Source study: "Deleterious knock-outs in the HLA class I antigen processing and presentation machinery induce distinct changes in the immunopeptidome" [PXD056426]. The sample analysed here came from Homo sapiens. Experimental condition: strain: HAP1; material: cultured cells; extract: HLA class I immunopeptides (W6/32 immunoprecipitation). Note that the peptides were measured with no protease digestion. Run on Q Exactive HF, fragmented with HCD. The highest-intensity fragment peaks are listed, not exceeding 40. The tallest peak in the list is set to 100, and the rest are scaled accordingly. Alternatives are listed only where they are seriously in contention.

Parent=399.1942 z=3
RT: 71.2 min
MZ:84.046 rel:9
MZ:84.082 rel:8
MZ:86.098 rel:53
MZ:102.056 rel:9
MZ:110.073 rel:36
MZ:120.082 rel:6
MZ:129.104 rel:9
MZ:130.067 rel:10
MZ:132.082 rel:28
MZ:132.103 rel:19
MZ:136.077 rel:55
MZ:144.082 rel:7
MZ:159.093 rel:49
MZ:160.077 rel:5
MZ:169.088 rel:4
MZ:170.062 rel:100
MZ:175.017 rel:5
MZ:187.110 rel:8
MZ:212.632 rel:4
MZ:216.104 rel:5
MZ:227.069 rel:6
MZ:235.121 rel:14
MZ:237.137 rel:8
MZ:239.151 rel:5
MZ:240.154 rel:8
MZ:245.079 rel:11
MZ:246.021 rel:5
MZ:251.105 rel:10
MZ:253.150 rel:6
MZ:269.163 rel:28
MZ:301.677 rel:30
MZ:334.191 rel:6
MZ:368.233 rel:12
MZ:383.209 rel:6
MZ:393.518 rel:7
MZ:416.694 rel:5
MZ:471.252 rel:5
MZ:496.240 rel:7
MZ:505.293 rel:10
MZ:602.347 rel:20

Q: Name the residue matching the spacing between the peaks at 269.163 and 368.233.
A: The peaks are 99.070 apart, matching valine (V) with residue mass 99.068.

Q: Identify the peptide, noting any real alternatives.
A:
  WEDYPHVHL (almost certain)

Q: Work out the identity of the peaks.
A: imm(Y) (136.077), imm(L/I) (86.098), imm(W) (159.093), imm(H) (110.073), y5 2+ (301.677), y2 (269.163), y5 (602.347), y1 (132.103), int. PH (235.121), y3 (368.233), int. ED (245.079), y4 (505.293), imm(E) (102.056), imm(E-H2O) (84.046), int. HV (237.137), parent-NH3 3+ (393.518), y8-H2O 2+ (496.240), int. PHV (334.191), y6 2+ (383.209), int. ED-H2O (227.069), y4 2+ (253.150), int. PHVH (471.252)

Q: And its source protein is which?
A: Translocating chain-associated membrane protein 2 (TRAM2, Q15035), residues 148 to 156.